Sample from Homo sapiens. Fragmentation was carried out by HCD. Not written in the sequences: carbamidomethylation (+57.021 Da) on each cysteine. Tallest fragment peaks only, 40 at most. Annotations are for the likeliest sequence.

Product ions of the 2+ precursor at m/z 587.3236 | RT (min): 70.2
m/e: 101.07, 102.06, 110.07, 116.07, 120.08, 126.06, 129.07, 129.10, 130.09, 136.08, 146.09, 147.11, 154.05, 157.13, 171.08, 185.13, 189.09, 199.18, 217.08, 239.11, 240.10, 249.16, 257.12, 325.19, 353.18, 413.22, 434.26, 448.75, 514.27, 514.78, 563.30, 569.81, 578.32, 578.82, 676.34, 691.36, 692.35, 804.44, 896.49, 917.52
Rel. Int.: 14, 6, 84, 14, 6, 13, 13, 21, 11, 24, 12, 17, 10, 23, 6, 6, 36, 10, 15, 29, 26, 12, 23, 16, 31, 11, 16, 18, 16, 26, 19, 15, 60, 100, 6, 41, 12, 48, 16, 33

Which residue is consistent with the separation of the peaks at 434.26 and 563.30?
A gap of 129.04 fits glutamate (E), residue mass 129.04.

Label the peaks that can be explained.
y1 +K (147.11) | y3 +MR (434.26) | y4 +E (563.30) | y5 +Q (691.36) | y6 +L (804.44) | y7 +I (917.52) | b2 +QQ (257.12) | b8 2+ (514.27) | y1-H2O (129.10) | y1-NH3 (130.09) | b2-H2O (239.11) | b2-NH3 (240.10) | b3-NH3 (353.18) | a1 (101.07) | parent-H2O 2+ (578.32) | parent-NH3 2+ (578.82) | imm(E) (102.06)

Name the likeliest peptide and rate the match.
{"QQILQEMRK": "99%"}

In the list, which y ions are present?
y1, y3, y4, y5, y6 and y7.